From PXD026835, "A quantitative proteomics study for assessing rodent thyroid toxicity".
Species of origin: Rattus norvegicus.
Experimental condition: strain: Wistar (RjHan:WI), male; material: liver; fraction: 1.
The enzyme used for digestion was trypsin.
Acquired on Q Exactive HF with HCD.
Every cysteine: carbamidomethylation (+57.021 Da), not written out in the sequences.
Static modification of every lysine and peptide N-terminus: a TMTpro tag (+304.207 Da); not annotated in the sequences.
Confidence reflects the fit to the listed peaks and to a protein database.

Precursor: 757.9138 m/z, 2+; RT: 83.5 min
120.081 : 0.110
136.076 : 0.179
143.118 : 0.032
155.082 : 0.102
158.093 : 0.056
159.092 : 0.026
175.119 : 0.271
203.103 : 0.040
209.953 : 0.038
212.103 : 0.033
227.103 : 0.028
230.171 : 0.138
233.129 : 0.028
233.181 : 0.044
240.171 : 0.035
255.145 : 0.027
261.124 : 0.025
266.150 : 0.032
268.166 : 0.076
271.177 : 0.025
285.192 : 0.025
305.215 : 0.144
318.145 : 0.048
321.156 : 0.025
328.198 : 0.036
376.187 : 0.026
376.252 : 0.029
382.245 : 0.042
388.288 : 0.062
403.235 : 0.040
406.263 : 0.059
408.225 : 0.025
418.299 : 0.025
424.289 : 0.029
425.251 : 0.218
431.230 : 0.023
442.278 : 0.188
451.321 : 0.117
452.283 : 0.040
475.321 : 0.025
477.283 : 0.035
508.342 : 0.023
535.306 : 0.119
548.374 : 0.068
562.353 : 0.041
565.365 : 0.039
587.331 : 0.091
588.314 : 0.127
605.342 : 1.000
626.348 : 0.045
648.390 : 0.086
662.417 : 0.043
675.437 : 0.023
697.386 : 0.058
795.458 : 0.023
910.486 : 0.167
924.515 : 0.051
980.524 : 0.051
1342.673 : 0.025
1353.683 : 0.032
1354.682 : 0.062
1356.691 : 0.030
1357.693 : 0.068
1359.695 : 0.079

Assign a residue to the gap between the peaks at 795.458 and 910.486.
A difference of 115.028 is observed; it matches aspartate (D), residue mass 115.027.

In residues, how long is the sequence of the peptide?
10 residues long.

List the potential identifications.
  TELFDYPGIR - 99%

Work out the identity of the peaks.
imm F 120.081
imm Y 136.076
PG internal 155.082
y1-NH3+ 158.093
y1+ 175.119
YP-CO internal 233.129
YP internal 261.124
PGI internal 268.166
y2-NH3+ 271.177
intact tag 305.215
YPG internal 318.145
y3-NH3+ 328.198
LFD internal 376.187
b1+ 406.263
y4-NH3+ 425.251
YPGI internal 431.230
y4+ 442.278
b2+ 535.306
y5-NH3+ 588.314
y5+ 605.342
b3+ 648.390
b4+ 795.458
b5+ 910.486
y8+ 980.524

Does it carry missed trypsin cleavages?
Zero missed sites.

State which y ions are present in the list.
y1, y4, y5 and y8.

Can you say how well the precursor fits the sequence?
From the calculated m/z, 757.9123, an error of +1.9 ppm follows.